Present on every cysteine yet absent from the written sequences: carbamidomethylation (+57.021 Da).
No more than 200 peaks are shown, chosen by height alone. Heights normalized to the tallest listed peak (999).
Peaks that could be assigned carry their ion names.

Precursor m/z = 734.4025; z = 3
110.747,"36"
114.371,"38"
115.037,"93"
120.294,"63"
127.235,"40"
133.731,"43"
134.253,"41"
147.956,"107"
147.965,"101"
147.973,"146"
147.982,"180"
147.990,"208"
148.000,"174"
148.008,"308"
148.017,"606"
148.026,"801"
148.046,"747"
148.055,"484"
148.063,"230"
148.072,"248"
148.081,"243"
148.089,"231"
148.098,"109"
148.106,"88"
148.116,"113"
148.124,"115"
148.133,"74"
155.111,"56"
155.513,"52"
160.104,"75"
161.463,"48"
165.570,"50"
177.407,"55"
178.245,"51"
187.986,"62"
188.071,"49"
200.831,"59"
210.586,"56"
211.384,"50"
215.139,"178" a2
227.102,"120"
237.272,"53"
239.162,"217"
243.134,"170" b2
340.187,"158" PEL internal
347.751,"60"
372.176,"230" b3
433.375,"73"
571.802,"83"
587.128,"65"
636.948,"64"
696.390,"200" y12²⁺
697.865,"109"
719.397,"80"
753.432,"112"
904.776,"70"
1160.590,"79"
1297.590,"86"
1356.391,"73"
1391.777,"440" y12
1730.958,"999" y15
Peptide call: IEEVPELPLVVEDK[Label:13C(6)15N(2)]VEGYK[Label:13C(6)15N(2)]
Conf.: unlikely
Also possible: none
Neutral mass: 2200.186 Da

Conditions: Sample source (organism): Homo sapiens. The proteins had been digested by trypsin. The experiment used Orbitrap Fusion Lumos as its mass spectrometer. The software merged each recognised isotope cluster into one peak at charge 1.